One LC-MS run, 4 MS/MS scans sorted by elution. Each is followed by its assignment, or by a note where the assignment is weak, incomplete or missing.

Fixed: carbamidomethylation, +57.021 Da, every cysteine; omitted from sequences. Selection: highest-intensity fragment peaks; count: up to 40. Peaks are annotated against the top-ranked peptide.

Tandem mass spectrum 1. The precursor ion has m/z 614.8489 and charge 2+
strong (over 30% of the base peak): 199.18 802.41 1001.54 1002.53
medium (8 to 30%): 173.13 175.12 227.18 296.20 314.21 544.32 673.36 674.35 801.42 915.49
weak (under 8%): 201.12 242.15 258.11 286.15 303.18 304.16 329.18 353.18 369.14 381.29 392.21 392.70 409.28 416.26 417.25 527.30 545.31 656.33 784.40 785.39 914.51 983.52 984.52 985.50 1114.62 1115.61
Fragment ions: y1 +R = 175.12, y2 +Q = 303.18, y3 +L = 416.26, y4 +Q = 544.32, y5 +E = 673.36, y6 +Q[Deamidated] = 802.41, y7 +L = 915.49, y8 +S = 1002.53, y9 +I = 1115.61, b2 +LI = 227.18, b3 +S = 314.21, y2-NH3 = 286.15, y4-NH3 = 527.30, y5-NH3 = 656.33, y6-H2O = 784.40, y6-NH3 = 785.39, y6-H2O++ = 392.70, y8-H2O = 984.52, y8-NH3 = 985.50, b3-H2O = 296.20, b4-H2O = 409.28, a2 = 199.18, int. IS-CO = 173.13, int. IS = 201.12, int. QL = 242.15, int. EQ = 258.11
Shortlist:
#1 LISLQ[Deamidated]EQLQR, 55%
#2 LISLQEQ[Deamidated]LQR, 40%

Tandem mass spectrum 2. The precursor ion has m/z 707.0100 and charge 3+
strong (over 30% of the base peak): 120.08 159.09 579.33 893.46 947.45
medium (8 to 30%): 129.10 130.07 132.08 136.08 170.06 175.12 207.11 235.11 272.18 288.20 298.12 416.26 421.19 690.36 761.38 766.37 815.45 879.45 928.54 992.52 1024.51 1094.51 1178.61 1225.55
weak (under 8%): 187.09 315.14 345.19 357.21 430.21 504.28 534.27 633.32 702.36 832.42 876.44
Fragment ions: y1 +R = 175.12, y2 +L = 288.20, y3 +Q = 416.26, y4 +Y = 579.33, y6 +WQ = 893.46, y7 +M = 1024.51, b3 +KVE = 357.21, b4 +F = 504.28, b5 +E = 633.32, b6 +Q = 761.38, b7 +A = 832.42, b8 +D = 947.45, b9 +F = 1094.51, b10 +M = 1225.55, y5-NH3 = 690.36, y6-NH3 = 876.44, int. WQ = 315.14, immonium F = 120.08, immonium Y = 136.08, immonium W = 159.09
Shortlist:
#1 KVEFEQADFMWQYQLR as its M+1 isotope, 90%

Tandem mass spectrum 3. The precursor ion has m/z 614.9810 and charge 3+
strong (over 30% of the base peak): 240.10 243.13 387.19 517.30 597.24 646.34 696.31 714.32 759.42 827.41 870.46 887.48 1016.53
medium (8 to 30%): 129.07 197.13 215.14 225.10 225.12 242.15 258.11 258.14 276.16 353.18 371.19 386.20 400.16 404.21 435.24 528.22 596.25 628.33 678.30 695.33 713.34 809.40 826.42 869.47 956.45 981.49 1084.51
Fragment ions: y2 +EK = 276.16, y3 +Q = 404.21, y4 +L = 517.30, y5 +E = 646.34, y6 +L = 759.42, y7 +Q = 887.48, y8 +E = 1016.53, b3 +N[Deamidated]HF = 400.16, b4 +Q = 528.22, b6 +SV = 714.32, b7 +L = 827.41, b8 +E = 956.45, b9 +Q = 1084.51, y2-H2O = 258.14, y3-H2O = 386.20, y3-NH3 = 387.19, y5-H2O = 628.33, y7-H2O = 869.47, y7-NH3 = 870.46, y7-H2O++ = 435.24, b5-H2O = 597.24, b6-H2O = 696.31, b7-H2O = 809.40, a2 = 225.10, int. LE-CO = 215.14, int. LE-H2O = 225.12, int. EQ-H2O = 240.10, int. QL = 242.15, int. LE = 243.13, int. EQ = 258.11, int. LEQ-H2O = 353.18, int. LEQ = 371.19
Shortlist:
#1 N[Deamidated]HFQSVLEQLELQEK, 98%

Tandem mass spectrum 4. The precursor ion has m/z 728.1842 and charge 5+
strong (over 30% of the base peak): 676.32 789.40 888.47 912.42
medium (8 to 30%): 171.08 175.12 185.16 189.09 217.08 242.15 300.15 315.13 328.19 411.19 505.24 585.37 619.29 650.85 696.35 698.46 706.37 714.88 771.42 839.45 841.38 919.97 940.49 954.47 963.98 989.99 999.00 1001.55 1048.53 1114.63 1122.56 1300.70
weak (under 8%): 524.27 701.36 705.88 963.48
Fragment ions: y1 +R = 175.12, y5 = 619.29, y6 +G = 676.32, y7 +L = 789.40, y8 +V = 888.47, y9 +L = 1001.55, y10 +L = 1114.63, y12 +GE = 1300.70, y12++ = 650.85, y13++ +Q = 714.88, y14++ +L = 771.42, b2 +TD = 217.08, b7 = 841.38, b8 +A = 912.42, b9++ +P = 505.24, b10 +L = 1122.56, b18++ = 919.97, b19++ +S = 963.48, b20++ +A = 999.00, b21++ +V = 1048.53, y13-H2O++ = 705.88, y13-NH3++ = 706.37, b19-H2O++ = 954.47, b20-H2O++ = 989.99, a2 = 189.09, int. LQ = 242.15, int. GEL = 300.15, int. QGE = 315.13, b19++ M+1 = 963.98
Shortlist:
#1 TDSWTHLAPLPSPHVGAASAVLQGELLVLGGYSHR, 99%

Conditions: The analysed material came from Homo sapiens. Enzymatic digestion was performed using trypsin. How were the ions fragmented? By HCD.